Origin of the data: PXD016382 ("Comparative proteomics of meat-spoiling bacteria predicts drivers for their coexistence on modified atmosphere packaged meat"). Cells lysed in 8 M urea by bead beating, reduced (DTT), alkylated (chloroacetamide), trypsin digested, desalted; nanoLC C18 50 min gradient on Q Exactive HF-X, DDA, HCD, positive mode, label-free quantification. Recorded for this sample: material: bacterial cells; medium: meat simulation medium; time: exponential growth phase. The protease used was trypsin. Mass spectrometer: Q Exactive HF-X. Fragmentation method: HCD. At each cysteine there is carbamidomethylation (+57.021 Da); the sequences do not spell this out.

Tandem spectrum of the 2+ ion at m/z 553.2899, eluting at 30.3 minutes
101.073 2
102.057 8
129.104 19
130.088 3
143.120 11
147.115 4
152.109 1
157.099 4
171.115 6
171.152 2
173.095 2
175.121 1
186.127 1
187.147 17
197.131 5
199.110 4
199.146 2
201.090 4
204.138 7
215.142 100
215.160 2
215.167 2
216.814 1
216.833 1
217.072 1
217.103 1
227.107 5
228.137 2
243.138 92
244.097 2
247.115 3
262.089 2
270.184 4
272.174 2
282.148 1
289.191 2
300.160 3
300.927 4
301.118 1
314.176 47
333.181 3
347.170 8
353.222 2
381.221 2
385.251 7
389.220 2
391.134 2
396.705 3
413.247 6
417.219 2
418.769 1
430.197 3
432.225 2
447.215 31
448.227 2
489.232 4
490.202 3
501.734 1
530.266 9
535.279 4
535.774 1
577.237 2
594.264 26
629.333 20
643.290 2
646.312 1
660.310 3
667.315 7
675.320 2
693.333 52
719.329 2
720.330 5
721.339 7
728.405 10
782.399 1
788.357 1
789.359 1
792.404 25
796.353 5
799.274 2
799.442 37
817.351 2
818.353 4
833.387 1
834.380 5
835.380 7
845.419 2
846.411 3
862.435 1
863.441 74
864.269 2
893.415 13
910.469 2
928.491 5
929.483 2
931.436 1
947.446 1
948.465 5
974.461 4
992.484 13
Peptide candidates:
1) LEAVVM(+15.99)NEGK	99%
Elemental formula: C46H80N12O17S | Calculated monoisotopic mass: 1104.5485 Da | Share of listed intensity explained: 76% | Bonds covered: 8 of 9 | Precursor neutral mass: 1104.565 Da | Residues the ladder does not order: M6-N7
Fragment assignments: {"147.115": "y1", "204.138": "y2", "333.181": "y3", "594.264": "y5", "693.333": "y6", "347.170": "y6++", "792.404": "y7", "396.705": "y7++", "863.441": "y8", "432.225": "y8++", "992.484": "y9", "243.138": "b2", "314.176": "b3", "413.247": "b4", "129.104": "y1-H2O", "130.088": "y1-NH3", "186.127": "y2-H2O", "430.197": "y4-NH3", "530.266": "y5-CH4SO", "577.237": "y5-NH3", "629.333": "y6-CH4SO", "675.320": "y6-H2O", "728.405": "y7-CH4SO", "799.442": "y8-CH4SO", "846.411": "y8-NH3", "928.491": "y9-CH4SO", "215.142": "a2", "385.251": "a4", "143.120": "int. AV-CO", "171.115": "int. AV", "171.152": "int. VV-CO", "173.095": "int. EA-CO", "199.146": "int. VV", "201.090": "int. EA", "244.097": "int. NE", "247.115": "int. VM(+15.99)", "262.089": "int. M(+15.99)N", "270.184": "int. AVV", "282.148": "int. EAV-H2O", "300.160": "int. EAV", "301.118": "int. NEG", "391.134": "int. M(+15.99)NE", "417.219": "int. AVVM(+15.99)", "490.202": "int. VM(+15.99)NE", "102.057": "imm. E"}